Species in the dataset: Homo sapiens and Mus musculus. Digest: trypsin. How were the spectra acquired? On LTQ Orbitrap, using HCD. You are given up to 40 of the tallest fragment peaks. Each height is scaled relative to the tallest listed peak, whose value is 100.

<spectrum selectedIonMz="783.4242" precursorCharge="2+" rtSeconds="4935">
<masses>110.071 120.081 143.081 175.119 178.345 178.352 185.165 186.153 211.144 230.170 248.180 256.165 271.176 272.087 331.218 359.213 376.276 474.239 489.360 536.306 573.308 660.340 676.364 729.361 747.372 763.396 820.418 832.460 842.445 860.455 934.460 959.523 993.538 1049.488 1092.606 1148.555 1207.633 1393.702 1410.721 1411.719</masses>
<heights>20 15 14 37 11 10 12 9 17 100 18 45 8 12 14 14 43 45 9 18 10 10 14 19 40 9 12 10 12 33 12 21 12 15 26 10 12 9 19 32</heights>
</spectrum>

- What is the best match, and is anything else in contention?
  [TMT6plex]-EDVSSIVMSTLR, very strong

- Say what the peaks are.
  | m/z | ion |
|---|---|
| 175.119 | y1 |
| 230.170 | tag ion |
| 271.176 | y2-17 |
| 331.218 | a1 |
| 359.213 | b1 |
| 474.239 | b2 |
| 573.308 | b3 |
| 660.340 | b4 |
| 729.361 | b5-18 |
| 747.372 | b5 |
| 832.460 | a6 |
| 842.445 | b6-18 |
| 860.455 | b6 |
| 959.523 | b7 |
| 993.538 | y9 |
| 1092.606 | y10 |
| 1207.633 | y11 |

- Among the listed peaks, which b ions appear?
  b1, b2, b3, b4, b5, b6 and b7.

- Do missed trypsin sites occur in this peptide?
  No.